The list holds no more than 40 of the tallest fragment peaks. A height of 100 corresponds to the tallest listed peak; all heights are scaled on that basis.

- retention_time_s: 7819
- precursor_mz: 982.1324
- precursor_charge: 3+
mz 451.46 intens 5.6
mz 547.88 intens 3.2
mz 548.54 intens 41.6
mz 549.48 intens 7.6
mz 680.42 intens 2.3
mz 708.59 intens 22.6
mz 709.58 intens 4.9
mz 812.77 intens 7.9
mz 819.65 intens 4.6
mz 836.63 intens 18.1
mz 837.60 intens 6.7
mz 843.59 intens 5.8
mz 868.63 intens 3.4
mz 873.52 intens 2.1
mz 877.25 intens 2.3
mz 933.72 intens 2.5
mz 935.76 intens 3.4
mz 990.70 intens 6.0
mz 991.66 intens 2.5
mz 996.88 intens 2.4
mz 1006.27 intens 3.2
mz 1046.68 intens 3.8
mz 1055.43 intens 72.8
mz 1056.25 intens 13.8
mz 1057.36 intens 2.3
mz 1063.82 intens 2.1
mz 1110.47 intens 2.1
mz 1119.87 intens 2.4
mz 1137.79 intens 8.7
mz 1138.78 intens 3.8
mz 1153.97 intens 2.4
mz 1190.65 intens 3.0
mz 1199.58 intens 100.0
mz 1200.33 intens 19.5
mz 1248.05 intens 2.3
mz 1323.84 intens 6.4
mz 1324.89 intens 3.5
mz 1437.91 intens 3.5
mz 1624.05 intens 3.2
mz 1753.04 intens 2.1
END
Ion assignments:
451.46,y1
548.54,y2
549.48,y2 13C
680.42,b3
708.59,y3
709.58,y3 13C
812.77,b10 2+
819.65,y4-NH3
836.63,y4
837.60,y4 13C
843.59,b4
877.25,b11 2+
935.76,y5
990.70,b5
991.66,b5 13C
1055.43,b14 2+
1063.82,y6
1137.79,b6
1138.78,b6 13C
1323.84,b8
1324.89,b8 13C
1437.91,b9
1624.05,b10
1753.04,b11
Candidate: [TMTpro]-DMEYFFGENWEEQVQC[Carbamidomethyl]PK[TMTpro], 99%
Calculated monoisotopic mass: 2943.3705 Da
Mass error: +1.7 ppm
Matched intensity: 60%
Bonds covered: 14 of 17
Species: Homo sapiens
Measured neutral mass: 2943.375 Da
Residues the ladder does not order: D1-E3, G7-E8

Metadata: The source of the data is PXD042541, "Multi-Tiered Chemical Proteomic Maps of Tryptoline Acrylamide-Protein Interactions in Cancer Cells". The sample is from Homo sapiens. Experimental condition: strain: Ramos; material: cells. The protease used was trypsin. Fragmentation = CID. Low-resolution MS/MS; allow 0.5 m/z on fragment masses.